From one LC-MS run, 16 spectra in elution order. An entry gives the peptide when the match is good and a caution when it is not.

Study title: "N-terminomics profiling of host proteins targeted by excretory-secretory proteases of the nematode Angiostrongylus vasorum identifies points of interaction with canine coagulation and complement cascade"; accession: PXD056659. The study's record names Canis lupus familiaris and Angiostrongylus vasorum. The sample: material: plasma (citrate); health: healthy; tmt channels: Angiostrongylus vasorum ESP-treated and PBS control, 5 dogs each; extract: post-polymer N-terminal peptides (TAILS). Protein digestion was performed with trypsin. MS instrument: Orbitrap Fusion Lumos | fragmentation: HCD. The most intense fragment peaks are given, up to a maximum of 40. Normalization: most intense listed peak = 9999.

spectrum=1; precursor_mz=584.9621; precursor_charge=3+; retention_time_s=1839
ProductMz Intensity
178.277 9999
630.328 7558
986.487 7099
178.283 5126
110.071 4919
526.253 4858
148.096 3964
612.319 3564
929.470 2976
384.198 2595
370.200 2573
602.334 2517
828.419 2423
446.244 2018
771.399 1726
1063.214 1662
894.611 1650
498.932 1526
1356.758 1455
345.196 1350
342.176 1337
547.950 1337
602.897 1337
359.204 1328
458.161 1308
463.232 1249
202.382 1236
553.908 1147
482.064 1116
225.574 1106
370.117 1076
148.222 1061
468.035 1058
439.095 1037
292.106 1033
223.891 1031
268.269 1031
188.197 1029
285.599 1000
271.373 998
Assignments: 110.071: imm(H); 342.176: y3-NH3; 345.196: b1; 359.204: y3; 384.198: b5 2+; 446.244: b2; 463.232: b7 2+; 526.253: b9-H2O 2+; 602.334: a4; 612.319: b4-H2O; 630.328: b4; 771.399: y7; 828.419: y8; 929.470: y9; 986.487: y10
Shortlist:
- [+229.1629]-DTPSHGTGSVPESPR | firm, 99%
Modifications: a TMT 6/10/11-plex tag on the N-terminus
Chemical formula: C70[13C]4H118N21[15N]O27
Calculated mass: 1751.8641 Da
Precursor mass error: +0.2 ppm

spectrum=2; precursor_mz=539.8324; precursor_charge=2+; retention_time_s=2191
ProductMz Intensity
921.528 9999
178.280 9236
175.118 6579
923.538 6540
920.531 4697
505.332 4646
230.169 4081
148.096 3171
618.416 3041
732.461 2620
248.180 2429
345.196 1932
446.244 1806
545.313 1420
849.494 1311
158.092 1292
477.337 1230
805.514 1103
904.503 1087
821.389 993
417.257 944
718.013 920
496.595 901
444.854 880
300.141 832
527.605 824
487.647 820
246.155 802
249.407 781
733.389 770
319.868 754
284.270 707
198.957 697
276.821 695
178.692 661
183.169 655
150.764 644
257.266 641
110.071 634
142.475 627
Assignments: 158.092: y1-NH3; 175.118: y1; 230.169: whole tag; 246.155: y2; 417.257: b5 2+; 477.337: a2; 505.332: b2; 618.416: b3; 732.461: b4
Shortlist:
- K[+229.1629]FLNTAR | tentative, 60%

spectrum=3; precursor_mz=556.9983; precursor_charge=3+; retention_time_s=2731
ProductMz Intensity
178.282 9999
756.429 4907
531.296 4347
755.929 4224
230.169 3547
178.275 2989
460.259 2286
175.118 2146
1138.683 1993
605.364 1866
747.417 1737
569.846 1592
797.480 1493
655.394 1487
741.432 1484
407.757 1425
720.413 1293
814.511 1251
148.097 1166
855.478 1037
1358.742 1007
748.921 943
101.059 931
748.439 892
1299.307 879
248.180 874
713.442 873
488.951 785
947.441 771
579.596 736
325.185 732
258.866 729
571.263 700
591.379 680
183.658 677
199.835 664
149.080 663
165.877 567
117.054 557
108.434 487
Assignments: 175.118: y1; 230.169: whole tag; 325.185: internal PLN; 407.757: y5 2+; 460.259: b2; 531.296: b3; 569.846: y8 2+; 605.364: y9 2+; 655.394: b8 2+; 713.442: a5; 741.432: b5; 797.480: y5-NH3; 814.511: y5; 855.478: b6; 1138.683: y8
Shortlist:
- [+229.1629]-TEAPLNPK[+229.1629]ANR | firm, 99%
Modifications: a TMT 6/10/11-plex tag on the N-terminus and a TMT 6/10/11-plex tag on K8
Chemical formula: C67[13C]8H127N19[15N]2O21
Calculated mass: 1667.9724 Da
Precursor mass error: +0.4 ppm

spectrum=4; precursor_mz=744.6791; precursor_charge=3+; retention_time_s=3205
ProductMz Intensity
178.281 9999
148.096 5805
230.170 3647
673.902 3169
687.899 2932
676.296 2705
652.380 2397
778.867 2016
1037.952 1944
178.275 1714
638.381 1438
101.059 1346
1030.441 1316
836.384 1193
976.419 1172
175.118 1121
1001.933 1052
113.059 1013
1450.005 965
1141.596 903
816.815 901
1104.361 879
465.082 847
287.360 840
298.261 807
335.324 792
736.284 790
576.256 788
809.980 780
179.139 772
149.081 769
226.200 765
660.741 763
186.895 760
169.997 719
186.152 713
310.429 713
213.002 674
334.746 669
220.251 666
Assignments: 175.118: y1; 230.170: whole tag; 576.256: y5; 676.296: b4; 736.284: y6; 778.867: y10 2+; 836.384: y11 2+; 976.419: b6
Shortlist:
- [+229.1629]-SDEDWNYK[+229.1629]C[+57.0215]PSGC[+57.0215]R | good, 90%
Modifications: a TMT 6/10/11-plex tag on the N-terminus, a TMT 6/10/11-plex tag on K8, carbamidomethylation on C9 and carbamidomethylation on C13
Chemical formula: C88[13C]8H144N24[15N]2O31S2
Calculated mass: 2231.0141 Da
Precursor mass error: +0.6 ppm

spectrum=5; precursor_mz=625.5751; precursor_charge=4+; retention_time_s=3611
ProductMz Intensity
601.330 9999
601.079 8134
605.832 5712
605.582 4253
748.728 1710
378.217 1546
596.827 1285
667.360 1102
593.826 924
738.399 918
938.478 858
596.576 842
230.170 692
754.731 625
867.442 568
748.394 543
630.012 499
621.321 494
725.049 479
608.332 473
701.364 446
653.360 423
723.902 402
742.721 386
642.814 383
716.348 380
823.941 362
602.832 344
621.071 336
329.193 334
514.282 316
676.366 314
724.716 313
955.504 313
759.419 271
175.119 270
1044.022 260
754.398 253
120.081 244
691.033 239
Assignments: 120.081: imm(F); 175.119: y1; 230.170: whole tag; 329.193: y3; 378.217: y8 2+; 514.282: b3-H3PO4; 593.826: b7-H3PO4 2+; 601.079: prec-H3PO4 4+; 601.330: prec-H3PO4 4+ 13C; 608.332: y12 2+; 621.071: prec-H2O 4+; 621.321: prec-NH3 4+; 630.012: y16 3+; 642.814: b7 2+; 667.360: b8-H3PO4 2+; 701.364: y14 2+; 716.348: b8 2+; 723.902: b9-H3PO4 2+; 738.399: y8-NH3; 759.419: b10-H3PO4 2+; 823.941: b11-H3PO4 2+; 867.442: y9-NH3; 938.478: y10-NH3; 955.504: y10
Shortlist:
- [+229.1629]-T[+79.9663]NSK[+229.1629]EGEFIAEGGGVRGPR | tentative, 55%
- [+229.1629]-TNS[+79.9663]K[+229.1629]EGEFIAEGGGVRGPR | tentative, 40%

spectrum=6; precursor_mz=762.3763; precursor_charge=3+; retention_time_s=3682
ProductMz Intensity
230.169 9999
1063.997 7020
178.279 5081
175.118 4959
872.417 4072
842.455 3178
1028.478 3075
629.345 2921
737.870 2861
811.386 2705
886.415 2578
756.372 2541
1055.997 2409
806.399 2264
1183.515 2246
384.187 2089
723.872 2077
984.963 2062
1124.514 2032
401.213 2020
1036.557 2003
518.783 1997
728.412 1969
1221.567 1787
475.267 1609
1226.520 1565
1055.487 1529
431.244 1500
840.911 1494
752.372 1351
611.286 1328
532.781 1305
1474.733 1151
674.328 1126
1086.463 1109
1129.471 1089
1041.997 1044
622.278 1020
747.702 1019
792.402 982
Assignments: none
Shortlist: no peptide assigned

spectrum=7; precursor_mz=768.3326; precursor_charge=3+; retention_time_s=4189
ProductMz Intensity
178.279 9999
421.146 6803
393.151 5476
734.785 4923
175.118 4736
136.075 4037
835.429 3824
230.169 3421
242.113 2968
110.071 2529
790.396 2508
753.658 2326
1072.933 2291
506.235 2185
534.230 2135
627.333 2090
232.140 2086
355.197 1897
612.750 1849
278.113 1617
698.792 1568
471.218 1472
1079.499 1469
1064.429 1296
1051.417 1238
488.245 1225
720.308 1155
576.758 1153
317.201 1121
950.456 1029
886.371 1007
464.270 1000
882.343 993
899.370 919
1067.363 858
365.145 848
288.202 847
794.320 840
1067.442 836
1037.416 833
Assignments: none
Shortlist: none found

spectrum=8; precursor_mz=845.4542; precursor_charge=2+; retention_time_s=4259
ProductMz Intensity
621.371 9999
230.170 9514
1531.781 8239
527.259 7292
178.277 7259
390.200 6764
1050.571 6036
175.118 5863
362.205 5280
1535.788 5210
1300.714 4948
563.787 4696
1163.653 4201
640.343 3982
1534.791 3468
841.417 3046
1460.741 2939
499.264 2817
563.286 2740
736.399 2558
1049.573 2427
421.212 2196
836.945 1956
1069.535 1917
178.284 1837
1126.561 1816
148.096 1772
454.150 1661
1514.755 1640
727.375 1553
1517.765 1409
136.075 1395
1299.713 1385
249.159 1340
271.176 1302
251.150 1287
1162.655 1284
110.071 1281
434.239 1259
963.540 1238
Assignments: 110.071: imm(H); 136.075: imm(Y); 175.118: y1; 230.170: whole tag; 251.150: internal HL; 271.176: y2-NH3; 362.205: a1; 390.200: b1; 434.239: y3-NH3; 499.264: a2; 527.259: b2; 563.787: b8 2+; 621.371: y5; 640.343: b3; 727.375: b4; 736.399: y6; 836.945: prec-NH3 2+; 841.417: b5; 963.540: y8; 1050.571: y9; 1069.535: b7; 1126.561: b8; 1163.653: y10; 1300.714: y11
Shortlist:
- [+229.1629]-C[+57.0215]HLSNLN[+0.9840]GLYLR | firm, 99%
Modifications: a TMT 6/10/11-plex tag on the N-terminus, carbamidomethylation on C1 and deamidation on N7
Chemical formula: C71[13C]4H121N20[15N]O21S
Calculated mass: 1688.8871 Da
Precursor mass error: +4.0 ppm

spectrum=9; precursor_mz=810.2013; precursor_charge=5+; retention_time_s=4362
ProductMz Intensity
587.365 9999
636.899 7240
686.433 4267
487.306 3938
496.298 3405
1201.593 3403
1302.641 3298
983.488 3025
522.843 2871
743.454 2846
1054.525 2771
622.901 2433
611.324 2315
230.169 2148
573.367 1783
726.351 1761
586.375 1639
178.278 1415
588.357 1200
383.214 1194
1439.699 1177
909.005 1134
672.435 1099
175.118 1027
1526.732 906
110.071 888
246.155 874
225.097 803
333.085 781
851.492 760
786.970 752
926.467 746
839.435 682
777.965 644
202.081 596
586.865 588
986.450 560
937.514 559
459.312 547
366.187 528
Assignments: 110.071: imm(H); 175.118: y1; 202.081: internal NS; 225.097: internal SH; 230.169: whole tag; 246.155: y2; 333.085: internal DC[+57.0215]G; 366.187: y3-NH3; 383.214: y3; 459.312: a2; 487.306: b2; 496.298: y4; 522.843: b5 2+; 586.375: b3; 587.365: b6 2+; 588.357: internal TK[+229.1629]E; 611.324: y5; 636.899: b7 2+; 686.433: b8 2+; 726.351: y6; 743.454: b9 2+; 777.965: b10-H2O 2+; 786.970: b10 2+; 839.435: y7; 851.492: b11 2+; 909.005: b12 2+; 926.467: y8; 937.514: b13 2+; 983.488: y9; 986.450: y18 2+; 1054.525: y10; 1201.593: y11; 1302.641: y12; 1439.699: y13; 1526.732: y14
Shortlist:
- [+229.1629]-KEVTK[+229.1629]EVVNSEDGSDC[+57.0215]GDLSHTFAGSLDDLHAR | tentative, 60%
- K[+229.1629]EVTK[+229.1629]EVVNSEDGSDC[+57.0215]GDLSHTFAGSLDDLHAR | tentative, 40%

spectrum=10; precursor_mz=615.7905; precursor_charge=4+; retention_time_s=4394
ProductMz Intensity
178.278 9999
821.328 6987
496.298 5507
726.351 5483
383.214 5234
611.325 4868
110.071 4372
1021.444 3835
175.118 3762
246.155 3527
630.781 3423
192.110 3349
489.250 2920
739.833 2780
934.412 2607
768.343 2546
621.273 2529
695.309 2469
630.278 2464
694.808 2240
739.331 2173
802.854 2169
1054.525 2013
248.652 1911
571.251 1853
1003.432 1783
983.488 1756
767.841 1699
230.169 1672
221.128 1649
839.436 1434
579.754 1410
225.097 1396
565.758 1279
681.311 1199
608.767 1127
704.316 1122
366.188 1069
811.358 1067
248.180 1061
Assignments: 110.071: imm(H); 175.118: y1; 192.110: y3 2+; 225.097: internal SH; 230.169: whole tag; 246.155: y2; 248.652: y4 2+; 366.188: y3-NH3; 383.214: y3; 489.250: b3; 496.298: y4; 579.754: b9 2+; 611.325: y5; 621.273: b10-H2O 2+; 630.278: b10 2+; 630.781: b10 2+ 13C; 694.808: b11-H2O 2+; 695.309: b11-H2O 2+ 13C; 726.351: y6; 739.331: b12 2+; 739.833: b12 2+ 13C; 767.841: b13 2+; 768.343: b13 2+ 13C; 811.358: b14 2+; 821.328: b6; 839.436: y7; 934.412: b7; 983.488: y9; 1003.432: b8-H2O; 1021.444: b8; 1054.525: y10
Shortlist:
- [+229.1629]-GSDC[+57.0215]GDLSHTFAGSLDDLHAR | firm, 99%
Modifications: a TMT 6/10/11-plex tag on the N-terminus and carbamidomethylation on C4
Chemical formula: C99[13C]4H159N30[15N]O37S
Calculated mass: 2459.1338 Da
Precursor mass error: -0.4 ppm

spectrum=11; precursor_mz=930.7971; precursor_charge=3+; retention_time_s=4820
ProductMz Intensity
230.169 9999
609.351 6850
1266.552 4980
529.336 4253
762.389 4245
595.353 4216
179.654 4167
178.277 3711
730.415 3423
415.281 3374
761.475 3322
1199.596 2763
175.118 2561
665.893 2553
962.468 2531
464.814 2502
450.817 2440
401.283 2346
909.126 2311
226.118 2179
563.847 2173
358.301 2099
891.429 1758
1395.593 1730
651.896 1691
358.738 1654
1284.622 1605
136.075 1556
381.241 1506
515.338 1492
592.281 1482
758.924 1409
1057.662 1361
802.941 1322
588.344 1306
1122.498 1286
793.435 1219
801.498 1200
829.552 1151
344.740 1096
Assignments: 136.075: imm(Y); 175.118: y1; 230.169: whole tag; 358.738: b2 2+; 415.281: b3 2+; 464.814: b4 2+; 529.336: b5 2+; 592.281: y5-CH4SO; 609.351: b6 2+; 665.893: b7 2+; 730.415: b8 2+; 758.924: b9 2+; 762.389: y7-CH4SO; 793.435: b10-H2O 2+; 829.552: b3; 891.429: y8-CH4SO; 909.126: prec-CH4SO 3+; 962.468: y9-CH4SO; 1057.662: b5; 1122.498: y10-CH4SO; 1266.552: y12-CH4SO; 1395.593: y13-CH4SO
Shortlist:
- [+229.1629]-EK[+229.1629]LVEC[+57.0215]LEGSC[+57.0215]AEGLGM[+15.9949]NYR isolated at M+1 | good, 90%
Modifications: a TMT 6/10/11-plex tag on the N-terminus, a TMT 6/10/11-plex tag on K2, carbamidomethylation on C6, carbamidomethylation on C11 and oxidation on M17
Chemical formula: C111[13C]8H195N29[15N]2O39S3
Calculated mass: 2788.3600 Da

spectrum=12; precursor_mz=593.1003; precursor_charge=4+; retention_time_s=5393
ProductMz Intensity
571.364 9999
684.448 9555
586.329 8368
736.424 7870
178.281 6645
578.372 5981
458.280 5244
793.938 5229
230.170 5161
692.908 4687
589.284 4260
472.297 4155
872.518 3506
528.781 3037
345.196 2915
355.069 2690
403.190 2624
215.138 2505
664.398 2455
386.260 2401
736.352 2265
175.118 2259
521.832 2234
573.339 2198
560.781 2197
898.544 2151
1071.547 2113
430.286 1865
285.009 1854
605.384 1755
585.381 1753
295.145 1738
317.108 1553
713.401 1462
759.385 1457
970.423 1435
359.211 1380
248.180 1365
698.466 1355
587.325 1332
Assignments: 175.118: y1; 230.170: whole tag; 317.108: internal SGGD; 472.297: y7 2+; 521.832: y8 2+; 578.372: y9 2+; 586.329: y6; 664.398: y11 2+; 692.908: y12 2+; 736.424: y13 2+; 898.544: b5
Shortlist:
- [+229.1629]-VK[+100.0160]LVESGGDLVK[+229.1629]PGGSLR | speculative, 20%
- [+229.1629]-VK[+100.0160]LVESGGDLVK[+229.1629]PGGSIR | speculative, 20%

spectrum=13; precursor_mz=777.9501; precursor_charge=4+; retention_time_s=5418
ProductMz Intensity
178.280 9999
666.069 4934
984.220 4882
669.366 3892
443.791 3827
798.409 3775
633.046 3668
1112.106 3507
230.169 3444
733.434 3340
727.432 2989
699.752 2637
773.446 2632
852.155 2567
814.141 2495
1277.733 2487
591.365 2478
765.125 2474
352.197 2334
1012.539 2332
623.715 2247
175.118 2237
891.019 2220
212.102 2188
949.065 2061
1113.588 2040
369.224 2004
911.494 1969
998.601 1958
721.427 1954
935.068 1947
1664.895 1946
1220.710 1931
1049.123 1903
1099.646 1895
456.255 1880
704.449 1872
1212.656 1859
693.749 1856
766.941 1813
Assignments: 175.118: y1; 230.169: whole tag; 352.197: y3-NH3; 369.224: y3; 443.791: b4 2+; 456.255: y4; 633.046: b14 3+; 666.069: b15 3+; 669.366: y6; 699.752: b16 3+; 733.434: b17 3+; 773.446: prec-H2O 4+; 798.409: y7; 814.141: b19 3+; 852.155: b20 3+; 891.019: b13-NH3 2+; 911.494: y8; 949.065: b14 2+; 998.601: b15 2+; 1012.539: y9; 1049.123: b16 2+; 1099.646: b17 2+; 1112.106: y21 2+; 1113.588: y10; 1212.656: y11; 1220.710: b19 2+; 1277.733: b20 2+; 1664.895: y16
Shortlist:
- [+229.1629]-ALK[+229.1629]DTLTSRPAQGVVTTLENVSPPR | firm, 99%
Modifications: a TMT 6/10/11-plex tag on the N-terminus and a TMT 6/10/11-plex tag on K3
Chemical formula: C130[13C]8H236N36[15N]2O42
Calculated mass: 3107.7708 Da
Precursor mass error: +0.1 ppm

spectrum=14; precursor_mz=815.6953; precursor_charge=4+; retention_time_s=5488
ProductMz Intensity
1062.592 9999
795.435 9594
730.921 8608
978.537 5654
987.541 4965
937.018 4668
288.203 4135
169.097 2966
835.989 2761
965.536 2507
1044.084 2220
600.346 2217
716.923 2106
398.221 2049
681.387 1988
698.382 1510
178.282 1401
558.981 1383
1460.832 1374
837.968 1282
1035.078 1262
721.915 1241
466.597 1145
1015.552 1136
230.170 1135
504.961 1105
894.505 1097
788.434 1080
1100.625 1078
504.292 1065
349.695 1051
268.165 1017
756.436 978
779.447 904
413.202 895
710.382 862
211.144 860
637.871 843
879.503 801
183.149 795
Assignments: 230.170: whole tag; 288.203: y2; 466.597: b8 3+; 504.292: b9 3+; 600.346: y5; 1015.552: y9
Shortlist:
- [+229.1629]-SSELEK[+229.1629]HQLYIEETVTSNIPTNLR | tentative, 50%

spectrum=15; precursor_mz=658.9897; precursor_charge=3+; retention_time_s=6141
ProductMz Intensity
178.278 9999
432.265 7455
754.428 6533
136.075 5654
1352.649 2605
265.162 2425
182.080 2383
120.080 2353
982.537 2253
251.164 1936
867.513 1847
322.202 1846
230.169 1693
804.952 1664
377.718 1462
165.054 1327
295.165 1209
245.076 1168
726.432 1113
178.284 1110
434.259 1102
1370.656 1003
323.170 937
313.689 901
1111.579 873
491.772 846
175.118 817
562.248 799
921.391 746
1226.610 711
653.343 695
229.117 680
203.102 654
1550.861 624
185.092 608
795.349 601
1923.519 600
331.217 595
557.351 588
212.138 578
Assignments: 120.080: imm(F); 136.075: imm(Y); 182.080: y1; 229.117: internal LD; 230.169: whole tag; 245.076: internal DE; 295.165: y2; 323.170: internal PPQ; 331.217: b1; 432.265: b2; 726.432: a5; 754.428: b5; 867.513: b6; 982.537: b7; 1111.579: b8; 1226.610: b9; 1352.649: b11-H2O; 1370.656: b11
Shortlist:
- [+229.1629]-TTPPQLDEDGSYFLY | firm, 99%
Modifications: a TMT 6/10/11-plex tag on the N-terminus
Chemical formula: C88[13C]4H132N17[15N]O30
Calculated mass: 1973.9461 Da
Precursor mass error: +0.6 ppm

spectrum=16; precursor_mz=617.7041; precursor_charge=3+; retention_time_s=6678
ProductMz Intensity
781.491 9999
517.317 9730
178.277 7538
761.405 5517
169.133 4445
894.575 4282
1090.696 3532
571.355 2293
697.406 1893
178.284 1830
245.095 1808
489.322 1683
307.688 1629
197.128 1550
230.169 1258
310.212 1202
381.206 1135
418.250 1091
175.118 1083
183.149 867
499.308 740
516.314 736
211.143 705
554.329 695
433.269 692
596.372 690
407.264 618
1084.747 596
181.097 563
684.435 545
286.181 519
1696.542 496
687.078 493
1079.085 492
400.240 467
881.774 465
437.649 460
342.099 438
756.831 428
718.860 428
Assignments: 169.133: internal VP-CO; 175.118: y1; 183.149: internal LP-CO; 197.128: internal VP; 211.143: internal LP; 230.169: whole tag; 245.095: internal PM[+15.9949]; 286.181: y5 2+; 310.212: internal PVL; 400.240: b2-H2O; 407.264: internal PVLP; 418.250: b2; 489.322: a3; 499.308: b3-H2O; 517.317: b3; 554.329: y5-NH3; 571.355: y5; 596.372: prec-CH4SO 3+; 684.435: y6; 697.406: b5-CH4SO; 761.405: b5; 781.491: y7; 894.575: y8; 1090.696: y10
Shortlist:
- [+229.1629]-TSVPM[+15.9949]PVLPLPVLSR | firm, 99%
Modifications: a TMT 6/10/11-plex tag on the N-terminus and oxidation on M5
Chemical formula: C82[13C]4H148N19[15N]O22S
Calculated mass: 1850.0902 Da
Precursor mass error: +0.1 ppm